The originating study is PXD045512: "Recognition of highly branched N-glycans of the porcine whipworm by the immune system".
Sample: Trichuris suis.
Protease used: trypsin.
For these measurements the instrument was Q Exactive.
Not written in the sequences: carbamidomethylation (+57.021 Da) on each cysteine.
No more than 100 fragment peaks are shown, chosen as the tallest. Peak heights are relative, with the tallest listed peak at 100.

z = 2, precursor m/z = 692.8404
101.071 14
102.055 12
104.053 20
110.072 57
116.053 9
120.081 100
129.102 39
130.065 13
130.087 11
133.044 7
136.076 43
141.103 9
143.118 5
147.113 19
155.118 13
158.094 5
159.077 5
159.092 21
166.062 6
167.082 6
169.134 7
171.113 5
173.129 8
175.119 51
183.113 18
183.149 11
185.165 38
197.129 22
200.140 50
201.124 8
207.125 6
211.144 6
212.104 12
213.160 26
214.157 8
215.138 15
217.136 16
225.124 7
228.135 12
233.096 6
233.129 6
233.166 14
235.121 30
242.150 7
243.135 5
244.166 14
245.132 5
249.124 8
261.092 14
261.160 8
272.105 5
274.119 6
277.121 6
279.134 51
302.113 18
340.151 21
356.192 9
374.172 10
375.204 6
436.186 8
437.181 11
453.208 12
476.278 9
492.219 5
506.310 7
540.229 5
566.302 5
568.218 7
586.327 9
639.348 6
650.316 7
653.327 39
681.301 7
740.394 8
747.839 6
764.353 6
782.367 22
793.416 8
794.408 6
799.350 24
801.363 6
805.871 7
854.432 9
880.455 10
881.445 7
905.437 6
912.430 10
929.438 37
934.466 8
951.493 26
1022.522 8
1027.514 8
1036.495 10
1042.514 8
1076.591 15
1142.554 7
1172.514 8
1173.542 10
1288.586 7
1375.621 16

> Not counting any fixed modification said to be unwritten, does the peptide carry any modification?
The answer is yes: acetylation on the N-terminus.

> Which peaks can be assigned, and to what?
102.055	a1
120.081	F immonium
158.094	y1-NH3
175.119	y1
215.138	a2
225.124	b2-H2O
243.135	b2
340.151	b3-H2O
506.310	y4
764.353	b7
793.416	y7
880.455	y8
1027.514	y9
1142.554	y10

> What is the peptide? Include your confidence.
(ac)-SLDFSTADFALR
Assignment confidence: very high

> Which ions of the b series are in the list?
b2 and b7.